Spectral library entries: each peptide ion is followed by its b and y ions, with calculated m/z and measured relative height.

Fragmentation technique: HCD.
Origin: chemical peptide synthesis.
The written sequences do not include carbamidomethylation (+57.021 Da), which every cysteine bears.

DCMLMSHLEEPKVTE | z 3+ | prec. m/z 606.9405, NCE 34
148.06 931 y1
249.11 460 y2
276.06 999 b2
407.11 169 b3
476.27 67 y4
520.19 33 b4
541.28 192 y9(2+)
573.32 294 y5
584.80 210 y10(2+)
650.32 224 y11(2+)
702.37 62 y6
706.86 243 y12(2+)
772.38 218 y13(2+)
831.41 91 y7
944.49 103 y8
1081.55 34 y9

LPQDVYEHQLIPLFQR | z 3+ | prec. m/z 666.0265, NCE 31
175.12 43 y1
211.14 74 b2
303.18 14 y2
330.70 92 y5(2+)
339.20 11 b3
387.24 10 y6(2+)
450.25 51 y3
454.23 22 b4
491.74 44 b8(2+)
507.81 5 y8(2+)
553.30 16 b5
555.76 434 b9(2+)
563.33 37 y4
576.34 60 y9(2+)
612.31 159 b10(2+)
640.86 13 y10(2+)
660.38 999 y5
668.85 11 b11(2+)
716.36 8 b6
722.39 31 y11(2+)
771.92 40 y12(2+)
773.47 192 y6
829.44 110 y13(2+)
845.40 26 b7
886.55 229 y7
893.47 71 y14(2+)
941.99 78 y15(2+)
982.46 45 b8
1014.61 104 y8
1110.52 48 b9
1151.67 36 y9
1223.61 41 b10
1280.71 18 y10
1336.69 8 b11
1443.77 10 y11

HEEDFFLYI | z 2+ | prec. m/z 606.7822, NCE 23
132.10 122 y1
295.17 558 y2
459.70 121 b7(2+)
658.25 150 b5
805.32 358 b6
918.40 999 b7
1081.46 185 b8

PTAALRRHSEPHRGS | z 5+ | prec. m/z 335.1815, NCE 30
106.05 21 y1
163.07 12 y2
199.11 24 b2
228.62 190 y4(2+)
277.15 911 y5(2+)
319.17 339 y3
373.87 84 b10(3+)
444.57 22 y11(3+)
453.71 28 y8(2+)
456.23 999 y4
468.25 340 y12(3+)
491.93 824 y13(3+)
531.76 25 y9(2+)
553.28 459 y5
560.30 61 b10(2+)
682.33 47 y6
769.36 44 y7
906.42 18 y8

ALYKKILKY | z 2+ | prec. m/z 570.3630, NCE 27
182.08 97 y1
185.13 165 b2
310.18 234 y2
348.19 41 b3
396.77 29 y6(2+)
415.78 6 b7(2+)
423.26 57 y3
476.29 18 b4
478.30 389 y7(2+)
479.83 999 b8(2+)
534.84 151 y8(2+)
536.34 39 y4
604.38 66 b5
664.44 134 y5
717.47 123 b6
792.53 159 y6
830.55 234 b7
955.60 220 y7
958.64 11 b8
1068.68 4 y8